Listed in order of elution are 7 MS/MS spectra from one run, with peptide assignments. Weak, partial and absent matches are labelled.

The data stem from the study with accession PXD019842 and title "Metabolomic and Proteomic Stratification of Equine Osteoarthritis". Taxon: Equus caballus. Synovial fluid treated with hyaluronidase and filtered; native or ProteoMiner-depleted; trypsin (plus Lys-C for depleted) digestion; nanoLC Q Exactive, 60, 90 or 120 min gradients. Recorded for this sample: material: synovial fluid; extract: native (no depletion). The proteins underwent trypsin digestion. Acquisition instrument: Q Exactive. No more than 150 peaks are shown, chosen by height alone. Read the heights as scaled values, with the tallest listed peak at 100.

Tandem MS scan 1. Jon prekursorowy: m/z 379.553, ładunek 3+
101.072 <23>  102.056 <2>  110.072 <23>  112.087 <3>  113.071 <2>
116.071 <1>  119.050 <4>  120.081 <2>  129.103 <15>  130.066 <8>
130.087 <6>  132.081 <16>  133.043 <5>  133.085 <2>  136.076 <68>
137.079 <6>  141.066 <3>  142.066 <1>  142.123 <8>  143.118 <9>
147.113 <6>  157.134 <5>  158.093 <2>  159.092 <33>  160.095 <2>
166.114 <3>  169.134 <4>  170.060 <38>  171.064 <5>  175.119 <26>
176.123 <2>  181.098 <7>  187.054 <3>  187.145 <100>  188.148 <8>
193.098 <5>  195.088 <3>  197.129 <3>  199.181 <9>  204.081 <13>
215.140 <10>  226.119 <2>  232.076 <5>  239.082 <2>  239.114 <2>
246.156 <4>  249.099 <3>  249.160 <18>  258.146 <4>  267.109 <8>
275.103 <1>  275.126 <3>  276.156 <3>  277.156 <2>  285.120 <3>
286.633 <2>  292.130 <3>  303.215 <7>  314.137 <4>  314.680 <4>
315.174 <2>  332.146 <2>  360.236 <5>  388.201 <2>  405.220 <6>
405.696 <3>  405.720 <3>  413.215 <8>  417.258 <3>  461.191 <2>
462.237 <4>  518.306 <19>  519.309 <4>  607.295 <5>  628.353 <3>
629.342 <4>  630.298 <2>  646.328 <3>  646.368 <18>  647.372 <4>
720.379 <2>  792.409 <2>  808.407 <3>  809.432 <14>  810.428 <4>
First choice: unidentified

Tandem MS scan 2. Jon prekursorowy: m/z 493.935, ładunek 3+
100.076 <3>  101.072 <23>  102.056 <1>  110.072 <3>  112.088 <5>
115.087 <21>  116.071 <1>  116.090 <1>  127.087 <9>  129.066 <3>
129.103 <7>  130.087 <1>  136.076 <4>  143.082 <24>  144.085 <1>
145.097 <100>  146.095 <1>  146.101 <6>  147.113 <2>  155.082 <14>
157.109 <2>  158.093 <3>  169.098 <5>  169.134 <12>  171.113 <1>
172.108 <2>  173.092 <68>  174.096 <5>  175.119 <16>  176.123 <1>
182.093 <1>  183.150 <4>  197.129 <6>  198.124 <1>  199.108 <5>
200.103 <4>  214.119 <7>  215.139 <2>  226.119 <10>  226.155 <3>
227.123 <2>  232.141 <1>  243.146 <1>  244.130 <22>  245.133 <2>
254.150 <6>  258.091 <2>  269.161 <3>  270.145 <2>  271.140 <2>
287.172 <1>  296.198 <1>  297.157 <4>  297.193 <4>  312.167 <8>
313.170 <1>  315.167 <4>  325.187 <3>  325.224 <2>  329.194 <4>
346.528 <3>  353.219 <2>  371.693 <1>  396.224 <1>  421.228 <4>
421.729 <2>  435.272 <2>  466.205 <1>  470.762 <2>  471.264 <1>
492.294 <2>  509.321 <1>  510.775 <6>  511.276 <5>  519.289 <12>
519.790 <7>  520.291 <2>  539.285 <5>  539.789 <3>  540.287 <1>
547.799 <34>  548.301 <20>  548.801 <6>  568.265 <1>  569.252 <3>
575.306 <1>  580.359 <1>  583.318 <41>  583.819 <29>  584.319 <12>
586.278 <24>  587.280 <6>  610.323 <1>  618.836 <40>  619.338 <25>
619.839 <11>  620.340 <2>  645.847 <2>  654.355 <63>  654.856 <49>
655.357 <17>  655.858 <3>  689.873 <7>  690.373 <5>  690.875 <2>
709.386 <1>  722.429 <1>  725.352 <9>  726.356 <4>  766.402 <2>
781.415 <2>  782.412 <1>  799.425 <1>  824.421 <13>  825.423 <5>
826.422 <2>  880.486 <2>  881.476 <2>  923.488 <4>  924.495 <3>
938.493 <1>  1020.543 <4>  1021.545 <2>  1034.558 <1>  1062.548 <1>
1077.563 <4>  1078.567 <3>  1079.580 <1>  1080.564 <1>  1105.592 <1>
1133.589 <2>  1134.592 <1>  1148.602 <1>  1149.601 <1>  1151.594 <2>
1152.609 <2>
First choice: TAAAAGPVVRPC(cam)PGR (99%)
Elemental formula: C62H106N22O18S | From protein: Alpha-2-HS-glycoprotein (AHSG, A0A5F5Q0V8) | Termini: one end was not made by the enzyme
Identified fragments: 145.10 a2, 173.09 b2, 654.36 y13 2+, 654.86 y13 2+ isotope, 583.32 y11 2+, 618.84 y12 2+, 547.80 y10 2+, 583.82 y11 2+ isotope, 619.34 y12 2+ isotope, 143.08 internal AA, 586.28 y5, 101.07 internal AG-CO, 244.13 b3, 115.09 internal AA-CO, 548.30 y10 2+ isotope, 655.36 y13 2+ 2nd isotope, 175.12 y1, 155.08 b2-H2O, 824.42 y7-NH3, 519.29 y9 2+, 169.13 internal PV-CO, 584.32 y11 2+ 2nd isotope, 619.84 y12 2+ 2nd isotope, 226.12 b3-H2O, 725.35 y6-NH3, 312.17 y3-NH3, 214.12 internal AAA, 689.87 y14 2+, 519.79 y9 2+ isotope, 548.80 y10 2+ 2nd isotope, 510.78 y9-NH3 2+, 254.15 internal GPV, 146.10 a2 isotope, 197.13 internal PV, 587.28 y5 isotope, 690.37 y14 2+ isotope, 539.29 y10-NH3 2+, 112.09 R-NH3 immonium, 174.10 b2 isotope, 511.28 y9-NH3 2+ isotope, 825.42 y7-NH3 isotope, 923.49 y8-NH3, 329.19 y3, 421.23 y7 2+, 1020.54 y9-NH3, 1077.56 y10-NH3, 315.17 b4, 200.10 internal AAG, 726.36 y6-NH3 isotope, 297.16 b4-H2O, 325.19 internal AGPV, 1078.57 y10-NH3 isotope, 158.09 y1-NH3, 129.07 internal AG, 569.25 y5-NH3, 655.86 y13 2+ 3rd isotope, 539.79 y10-NH3 2+ isotope, 924.50 y8-NH3 isotope, 620.34 y12 2+ 3rd isotope, 271.14 internal AAAG, 520.29 y9 2+ 2nd isotope, 258.09 internal PC(cam), 1021.55 y9-NH3 isotope, 826.42 y7-NH3 2nd isotope, 1133.59 b12-H2O, 1151.59 b12, 245.13 b3 isotope, 690.88 y14 2+ 2nd isotope, 470.76 y8 2+, 645.85 y13-NH3 2+, 227.12 b3-H2O isotope, 157.11 y1-H2O, 421.73 y7 2+ isotope, 353.22 internal GPVV, 1148.60 y11-NH3, 287.17 a4, 144.09 internal AA isotope, 176.12 y1 isotope, 610.32 y12-NH3 2+, 540.29 y10-NH3 2+ 2nd isotope, 1149.60 y11-NH3 isotope, 371.69 y6 2+, 313.17 y3-NH3 isotope, 296.20 internal PVV, 471.26 y8 2+ isotope, 709.39 internal PVVRPC(cam), 1134.59 b12-H2O isotope, 1079.58 y10-NH3 2nd isotope, 116.09 internal AA-CO isotope, 232.14 y2

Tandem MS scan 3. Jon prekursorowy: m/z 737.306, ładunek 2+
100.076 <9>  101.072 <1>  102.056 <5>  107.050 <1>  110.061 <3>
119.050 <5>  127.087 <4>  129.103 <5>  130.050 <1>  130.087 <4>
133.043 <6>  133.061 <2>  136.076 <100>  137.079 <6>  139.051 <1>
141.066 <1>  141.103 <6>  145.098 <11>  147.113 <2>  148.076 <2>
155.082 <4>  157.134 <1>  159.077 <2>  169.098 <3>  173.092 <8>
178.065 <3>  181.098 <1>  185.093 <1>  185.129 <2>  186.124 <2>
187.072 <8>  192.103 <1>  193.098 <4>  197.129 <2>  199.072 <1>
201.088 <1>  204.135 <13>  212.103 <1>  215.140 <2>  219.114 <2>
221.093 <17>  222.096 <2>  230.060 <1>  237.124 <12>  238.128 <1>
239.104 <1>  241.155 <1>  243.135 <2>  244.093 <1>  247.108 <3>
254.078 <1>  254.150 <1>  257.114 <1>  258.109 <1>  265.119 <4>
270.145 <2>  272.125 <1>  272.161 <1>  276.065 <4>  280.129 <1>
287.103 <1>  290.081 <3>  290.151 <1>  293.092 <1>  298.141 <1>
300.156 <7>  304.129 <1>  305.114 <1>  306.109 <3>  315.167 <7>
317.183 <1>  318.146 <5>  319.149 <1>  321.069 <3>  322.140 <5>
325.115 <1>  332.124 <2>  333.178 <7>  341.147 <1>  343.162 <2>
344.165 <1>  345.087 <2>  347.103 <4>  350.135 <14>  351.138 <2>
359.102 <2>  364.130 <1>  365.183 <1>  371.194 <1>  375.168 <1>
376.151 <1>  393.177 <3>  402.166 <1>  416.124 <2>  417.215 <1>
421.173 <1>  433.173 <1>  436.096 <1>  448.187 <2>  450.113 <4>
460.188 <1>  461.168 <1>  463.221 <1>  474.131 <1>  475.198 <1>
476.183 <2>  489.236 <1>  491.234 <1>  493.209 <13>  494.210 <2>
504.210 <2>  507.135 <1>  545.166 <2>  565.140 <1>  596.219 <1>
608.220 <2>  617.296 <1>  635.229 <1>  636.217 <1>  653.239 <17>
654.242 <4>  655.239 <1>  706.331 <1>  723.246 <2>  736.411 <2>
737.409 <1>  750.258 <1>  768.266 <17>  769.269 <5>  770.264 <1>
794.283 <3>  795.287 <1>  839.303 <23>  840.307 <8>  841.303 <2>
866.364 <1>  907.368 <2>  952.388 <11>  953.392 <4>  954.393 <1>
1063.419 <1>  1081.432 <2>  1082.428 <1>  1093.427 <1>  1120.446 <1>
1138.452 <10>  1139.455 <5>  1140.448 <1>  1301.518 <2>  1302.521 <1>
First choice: ATYGELADC(cam)C(cam)E(cam)K (70%)
Identified fragments: 136.08 Y immonium, 839.30 y6, 768.27 y5, 221.09 internal YG, 653.24 y4, 350.14 internal YGE, 493.21 y3, 237.12 internal TY-CO, 952.39 y7, 145.10 a2, 1138.45 y9, 187.07 internal GE, 173.09 b2, 840.31 y6 isotope, 300.16 internal GEL, 333.18 y2, 315.17 y2-H2O, 133.04 C(cam) immonium, 137.08 Y immonium isotope, 129.10 y1-H2O, 318.15 b3-H2O, 322.14 internal TYG, 102.06 E immonium, 1139.46 y9 isotope, 769.27 y5 isotope, 155.08 b2-H2O, 654.24 y4 isotope, 193.10 internal YG-CO, 953.39 y7 isotope, 276.07 internal DC(cam), 265.12 internal TY, 347.10 internal C(cam)E(cam), 130.09 y1-NH3, 247.11 internal TY-H2O, 321.07 internal C(cam)C(cam), 393.18 b4, 1081.43 y8, 159.08 internal GE-CO, 243.14 internal EL, 476.18 y3-NH3, 351.14 internal YGE isotope, 332.12 internal YGE-H2O, 185.13 internal LA, 215.14 internal EL-CO, 504.21 b5-H2O, 1301.52 y10, 494.21 y3 isotope, 147.11 y1, 222.10 internal YG isotope, 841.30 y6 2nd isotope, 507.14 internal C(cam)C(cam)E(cam), 304.13 internal TYG-H2O, 655.24 y4 2nd isotope, 1082.43 y8 isotope, 436.10 internal DC(cam)C(cam), 635.23 y4-H2O, 636.22 y4-NH3, 463.22 internal YGEL, 750.26 y5-H2O, 375.17 b4-H2O, 319.15 b3-H2O isotope, 371.19 internal GELA, 1063.42 y8-H2O, 460.19 internal LADC(cam), 157.13 internal LA-CO, 1302.52 y10 isotope, 238.13 internal TY-CO isotope, 475.20 y3-H2O, 365.18 a4, 1120.45 y9-H2O, 617.30 b6-H2O, 1140.45 y9 2nd isotope, 954.39 y7 2nd isotope

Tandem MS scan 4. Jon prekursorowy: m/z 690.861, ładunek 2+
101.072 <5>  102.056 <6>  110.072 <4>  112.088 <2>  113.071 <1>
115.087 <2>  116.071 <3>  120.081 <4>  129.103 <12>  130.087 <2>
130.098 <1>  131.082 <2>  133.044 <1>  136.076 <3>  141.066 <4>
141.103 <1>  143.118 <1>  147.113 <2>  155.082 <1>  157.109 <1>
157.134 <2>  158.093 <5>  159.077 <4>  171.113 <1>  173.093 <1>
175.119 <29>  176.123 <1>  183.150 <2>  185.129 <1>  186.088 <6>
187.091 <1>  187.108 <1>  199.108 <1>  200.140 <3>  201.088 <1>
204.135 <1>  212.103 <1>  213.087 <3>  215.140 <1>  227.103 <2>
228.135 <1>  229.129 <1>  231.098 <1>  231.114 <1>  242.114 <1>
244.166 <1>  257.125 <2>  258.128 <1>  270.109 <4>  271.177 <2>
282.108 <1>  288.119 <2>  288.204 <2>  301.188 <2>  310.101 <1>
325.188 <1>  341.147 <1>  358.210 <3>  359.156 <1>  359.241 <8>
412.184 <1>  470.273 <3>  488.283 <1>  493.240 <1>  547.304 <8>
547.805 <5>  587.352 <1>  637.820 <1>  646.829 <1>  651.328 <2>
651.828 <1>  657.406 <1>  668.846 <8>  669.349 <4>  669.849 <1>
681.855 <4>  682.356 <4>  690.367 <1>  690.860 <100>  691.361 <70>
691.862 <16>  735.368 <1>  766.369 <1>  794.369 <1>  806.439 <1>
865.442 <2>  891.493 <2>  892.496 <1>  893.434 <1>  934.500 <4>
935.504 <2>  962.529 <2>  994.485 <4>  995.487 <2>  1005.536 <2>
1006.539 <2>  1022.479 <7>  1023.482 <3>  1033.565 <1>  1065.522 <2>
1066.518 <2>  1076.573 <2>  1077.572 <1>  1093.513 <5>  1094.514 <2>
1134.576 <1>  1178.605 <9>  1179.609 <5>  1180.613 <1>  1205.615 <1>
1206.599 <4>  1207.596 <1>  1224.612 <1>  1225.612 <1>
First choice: not identified

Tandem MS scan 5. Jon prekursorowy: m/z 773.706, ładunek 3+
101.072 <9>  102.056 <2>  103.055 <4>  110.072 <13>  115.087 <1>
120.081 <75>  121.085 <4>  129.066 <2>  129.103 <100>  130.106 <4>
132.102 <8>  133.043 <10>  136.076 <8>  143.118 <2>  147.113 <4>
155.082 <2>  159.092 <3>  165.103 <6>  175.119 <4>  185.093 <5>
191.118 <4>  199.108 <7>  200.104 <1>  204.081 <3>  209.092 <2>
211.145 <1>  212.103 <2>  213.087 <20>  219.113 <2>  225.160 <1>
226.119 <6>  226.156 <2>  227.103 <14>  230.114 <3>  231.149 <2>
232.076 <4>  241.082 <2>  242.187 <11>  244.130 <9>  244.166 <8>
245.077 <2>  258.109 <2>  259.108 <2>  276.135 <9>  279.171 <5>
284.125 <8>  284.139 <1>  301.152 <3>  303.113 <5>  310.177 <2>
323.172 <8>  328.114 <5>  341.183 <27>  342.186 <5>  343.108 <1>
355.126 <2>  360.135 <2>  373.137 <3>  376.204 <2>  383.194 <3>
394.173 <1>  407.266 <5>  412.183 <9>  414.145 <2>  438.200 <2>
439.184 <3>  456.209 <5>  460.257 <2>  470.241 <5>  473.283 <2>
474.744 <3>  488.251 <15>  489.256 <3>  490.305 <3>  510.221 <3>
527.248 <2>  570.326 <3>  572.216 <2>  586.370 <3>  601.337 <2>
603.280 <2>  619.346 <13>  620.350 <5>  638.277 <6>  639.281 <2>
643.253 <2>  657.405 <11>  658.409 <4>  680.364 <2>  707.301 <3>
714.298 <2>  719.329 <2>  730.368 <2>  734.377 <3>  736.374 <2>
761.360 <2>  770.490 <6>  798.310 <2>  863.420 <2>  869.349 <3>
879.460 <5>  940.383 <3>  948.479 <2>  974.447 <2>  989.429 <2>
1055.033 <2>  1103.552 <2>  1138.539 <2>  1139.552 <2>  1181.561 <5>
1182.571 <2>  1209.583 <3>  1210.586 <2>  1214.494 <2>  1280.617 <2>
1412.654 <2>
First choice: LKPEPDAQC(cam)AAFQEDPDKFL (99%)
Elemental formula: C103H155N25O34S | Termini: one end was not made by the enzyme
Identified fragments: 120.08 F immonium, 341.18 internal PDK, 488.25 internal PDKF, 619.35 y5, 242.19 b2, 133.04 C(cam) immonium, 101.07 Q immonium, 412.18 internal PDAQ, 284.13 internal PDA, 132.10 y1, 638.28 internal PEPDAQ, 456.21 internal DPDK, 342.19 internal PDK isotope, 1181.56 b11, 328.11 internal DPD, 407.27 y3, 303.11 internal C(cam)AA, 279.17 y2, 879.46 b8, 620.35 y5 isotope, 121.09 F immonium isotope, 439.18 internal PEPD, 373.14 internal QED, 489.26 internal PDKF isotope, 510.22 internal PEPDA, 734.38 y6, 1209.58 y10, 355.13 internal QED-H2O, 360.14 internal AQC(cam), 601.34 y5-H2O, 639.28 internal PEPDAQ isotope, 1139.55 y9 isotope, 102.06 E immonium, 1182.57 b11 isotope, 974.45 y8-NH3, 1280.62 y11, 643.25 internal PDAQC(cam)A, 376.20 b7 2+, 572.22 internal PDAQC(cam), 680.36 b6, 863.42 y7, 310.18 y5 2+, 1138.54 y9, 1210.59 y10 isotope, 225.16 b2-NH3

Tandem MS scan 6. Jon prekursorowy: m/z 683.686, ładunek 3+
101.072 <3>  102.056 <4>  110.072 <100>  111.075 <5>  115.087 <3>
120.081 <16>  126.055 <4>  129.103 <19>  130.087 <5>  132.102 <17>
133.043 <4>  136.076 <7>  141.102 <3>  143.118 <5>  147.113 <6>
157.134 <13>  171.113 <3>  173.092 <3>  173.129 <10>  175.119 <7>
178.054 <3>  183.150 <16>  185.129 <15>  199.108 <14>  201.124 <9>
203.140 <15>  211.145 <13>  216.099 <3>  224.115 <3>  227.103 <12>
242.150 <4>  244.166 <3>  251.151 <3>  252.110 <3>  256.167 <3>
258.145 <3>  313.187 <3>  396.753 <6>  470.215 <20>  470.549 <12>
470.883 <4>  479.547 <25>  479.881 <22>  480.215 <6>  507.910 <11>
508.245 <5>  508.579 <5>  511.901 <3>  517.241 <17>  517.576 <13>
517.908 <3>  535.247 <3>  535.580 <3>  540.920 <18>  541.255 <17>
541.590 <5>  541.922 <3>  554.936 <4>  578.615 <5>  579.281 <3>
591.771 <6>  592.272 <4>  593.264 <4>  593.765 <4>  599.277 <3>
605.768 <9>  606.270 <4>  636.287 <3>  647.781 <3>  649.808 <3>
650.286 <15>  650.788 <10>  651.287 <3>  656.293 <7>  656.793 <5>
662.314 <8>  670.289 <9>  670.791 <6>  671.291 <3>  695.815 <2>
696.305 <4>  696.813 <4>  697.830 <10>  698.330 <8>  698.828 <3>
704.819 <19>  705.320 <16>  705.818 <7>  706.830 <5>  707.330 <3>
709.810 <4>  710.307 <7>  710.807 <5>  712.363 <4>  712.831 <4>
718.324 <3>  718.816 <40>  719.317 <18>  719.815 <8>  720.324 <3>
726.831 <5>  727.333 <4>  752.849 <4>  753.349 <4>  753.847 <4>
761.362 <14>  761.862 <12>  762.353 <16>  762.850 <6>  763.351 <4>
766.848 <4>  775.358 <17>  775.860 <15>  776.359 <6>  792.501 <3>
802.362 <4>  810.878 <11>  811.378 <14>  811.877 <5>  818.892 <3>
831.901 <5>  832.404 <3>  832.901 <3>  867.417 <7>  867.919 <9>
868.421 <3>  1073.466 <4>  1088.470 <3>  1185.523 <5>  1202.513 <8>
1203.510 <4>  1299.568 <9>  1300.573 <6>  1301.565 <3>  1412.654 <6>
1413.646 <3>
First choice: LPESERLPC(cam)SENHLALAL (99%)
Elemental formula: C88H145N25O29S | From protein: Albumin (ALB, P35747) | Termini: one end was not made by the enzyme
Identified fragments: 110.07 H immonium, 132.10 y1, 775.36 b13 2+, 183.15 a2, 775.86 b13 2+ isotope, 185.13 y2-H2O, 203.14 y2, 211.15 b2, 697.83 b12-H2O 2+, 867.92 b15 2+ isotope, 698.33 b12-H2O 2+ isotope, 867.42 b15 2+, 1412.65 b12, 776.36 b13 2+ 2nd isotope, 831.90 b14 2+, 706.83 b12 2+, 111.08 H immonium isotope, 712.36 b6, 102.06 E immonium, 766.85 b13-NH3 2+, 133.04 C(cam) immonium, 868.42 b15 2+ 2nd isotope, 649.81 b11 2+, 698.83 b12-H2O 2+ 2nd isotope, 707.33 b12 2+ isotope, 1413.65 b12 isotope, 256.17 internal ALA, 832.40 b14 2+ isotope, 832.90 b14 2+ 2nd isotope, 599.28 internal PESER

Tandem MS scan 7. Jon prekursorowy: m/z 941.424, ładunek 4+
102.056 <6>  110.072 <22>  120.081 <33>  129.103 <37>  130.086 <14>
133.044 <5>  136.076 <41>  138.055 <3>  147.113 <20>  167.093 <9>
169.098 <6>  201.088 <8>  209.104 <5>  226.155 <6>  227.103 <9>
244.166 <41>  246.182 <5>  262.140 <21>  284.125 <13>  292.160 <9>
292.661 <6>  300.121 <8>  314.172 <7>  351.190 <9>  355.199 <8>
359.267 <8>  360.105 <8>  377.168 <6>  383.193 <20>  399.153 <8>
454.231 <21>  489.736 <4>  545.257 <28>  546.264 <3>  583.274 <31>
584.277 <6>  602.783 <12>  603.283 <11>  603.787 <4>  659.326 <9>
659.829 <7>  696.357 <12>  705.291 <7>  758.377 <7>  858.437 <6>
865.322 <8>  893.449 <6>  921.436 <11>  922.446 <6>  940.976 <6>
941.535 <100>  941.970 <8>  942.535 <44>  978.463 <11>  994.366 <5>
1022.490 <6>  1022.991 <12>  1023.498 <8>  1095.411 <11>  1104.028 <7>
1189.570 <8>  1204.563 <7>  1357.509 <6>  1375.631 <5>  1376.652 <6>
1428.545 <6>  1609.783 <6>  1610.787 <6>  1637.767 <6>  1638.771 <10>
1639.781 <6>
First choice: RH(cam)PYFYGPELLFHAEEYKADFTEC(cam)C(cam)PADDK (55%); or (cam)-RHPYFYGPELLFHAEEYKADFTEC(cam)C(cam)PADDK (15%)
The peaks do not settle the modification site.
Identified fragments for the first candidate: 136.08 Y immonium, 129.10 y1-H2O, 120.08 F immonium, 545.26 y5, 110.07 H immonium, 262.14 y2, 147.11 y1, 130.09 y1-NH3, 284.13 internal GPE, 602.78 b9 2+, 1022.99 b16 2+ isotope, 603.28 b9 2+ isotope, 1095.41 y9, 921.44 b6, 978.46 b7, 351.19 b2, 167.09 b2-H2O 2+, 659.33 b10 2+, 227.10 internal PE, 201.09 internal AE, 399.15 internal PADD, 865.32 y7, 1023.50 b16 2+ 2nd isotope, 705.29 y6, 1204.56 b9, 758.38 b5, 1104.03 b17 2+, 659.83 b10 2+ isotope, 169.10 internal PA, 377.17 y3, 893.45 b14 2+, 1022.49 b16 2+, 1428.55 y12, 102.06 E immonium, 922.45 b6 isotope, 1357.51 y11, 1376.65 b22-NH3 2+, 209.10 internal HA, 994.37 y8, 133.04 C(cam) immonium, 489.74 b7 2+, 603.79 b9 2+ 2nd isotope, 546.26 y5 isotope